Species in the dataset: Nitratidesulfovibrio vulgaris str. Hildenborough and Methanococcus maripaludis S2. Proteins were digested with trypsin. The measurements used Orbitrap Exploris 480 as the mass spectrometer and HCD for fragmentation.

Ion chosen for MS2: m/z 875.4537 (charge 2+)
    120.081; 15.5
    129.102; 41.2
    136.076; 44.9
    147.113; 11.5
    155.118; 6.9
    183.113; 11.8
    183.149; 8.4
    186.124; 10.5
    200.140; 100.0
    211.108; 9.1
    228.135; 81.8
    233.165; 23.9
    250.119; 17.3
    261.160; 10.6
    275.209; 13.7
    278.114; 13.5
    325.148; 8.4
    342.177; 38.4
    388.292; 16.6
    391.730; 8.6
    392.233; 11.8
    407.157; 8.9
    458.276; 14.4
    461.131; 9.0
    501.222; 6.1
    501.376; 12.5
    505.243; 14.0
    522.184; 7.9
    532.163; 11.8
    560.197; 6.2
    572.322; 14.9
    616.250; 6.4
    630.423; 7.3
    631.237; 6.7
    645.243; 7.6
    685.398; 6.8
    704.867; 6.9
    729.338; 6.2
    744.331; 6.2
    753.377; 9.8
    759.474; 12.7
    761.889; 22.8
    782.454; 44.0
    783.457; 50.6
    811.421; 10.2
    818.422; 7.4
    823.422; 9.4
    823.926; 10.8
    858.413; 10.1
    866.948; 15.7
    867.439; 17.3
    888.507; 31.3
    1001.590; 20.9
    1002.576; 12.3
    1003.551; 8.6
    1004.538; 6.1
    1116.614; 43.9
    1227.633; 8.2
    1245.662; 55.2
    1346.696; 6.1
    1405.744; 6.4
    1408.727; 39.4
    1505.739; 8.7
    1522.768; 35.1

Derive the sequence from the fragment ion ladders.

The precursor sits at m/z 875.4537 with charge 2+, so the neutral mass is 1748.893 Da.

Reading the y ions from the C-terminus, with water plus a proton (19.018) as the start:
y1 147.113: +128.095 = K
y2 275.209: +128.096 = K
y3 388.292: +113.083 = L/I
y4 501.376: +113.084 = L/I
y5 630.423: +129.047 = E
y7 888.507: +258.084 = tentatively E + E
y8 1001.590: +113.083 = L/I
y9 1116.614: +115.024 = D
y10 1245.662: +129.048 = E
y11 1408.727: +163.065 = Y
y12 1522.768: +114.041 = N
The last y ion falls 227.13 short of MH+, which corresponds to a gap that could be A + R, or L/I + N, or Q + V

Series: b; read from: N-terminus; start: a proton (1.007):
b2 228.135: +227.128 = a gap that could be A + R, or L/I + N, or Q + V
b3 342.177: +114.042 = N
b4 505.243: +163.066 = Y

The steps fix {227.128}NYEDL{258.084}ELLKK, where a mass stands for residues that they leave open. I and L are not distinguished.

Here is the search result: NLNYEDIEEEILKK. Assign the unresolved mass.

Gap 227.128 -> NL (227.127)
Gap 258.084 -> EE (258.085)
The whole peptide comes to 1748.883 Da, against 1748.893 measured.

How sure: high
Fragment matches: 129.102 [y1-H2O]; 136.076 [imm Y]; 147.113 [y1]; 200.140 [a2]; 211.108 [b2-NH3]; 228.135 [b2]; 250.119 [internal NY-CO]; 275.209 [y2]; 278.114 [internal NY]; 325.148 [b3-NH3]; 342.177 [b3]; 388.292 [y3]; 407.157 [internal NYE]; 501.222 [internal IEEE]; 501.376 [y4]; 505.243 [b4]; 522.184 [internal NYED]; 630.423 [y5]; 704.867 [y11(2+)]; 753.377 [y12-NH3(2+)]; 761.889 [y12(2+)]; 818.422 [y13(2+)]; 888.507 [y7]; 1001.590 [y8]; 1116.614 [y9]; 1245.662 [y10]; 1408.727 [y11]; 1505.739 [y12-NH3]; 1522.768 [y12]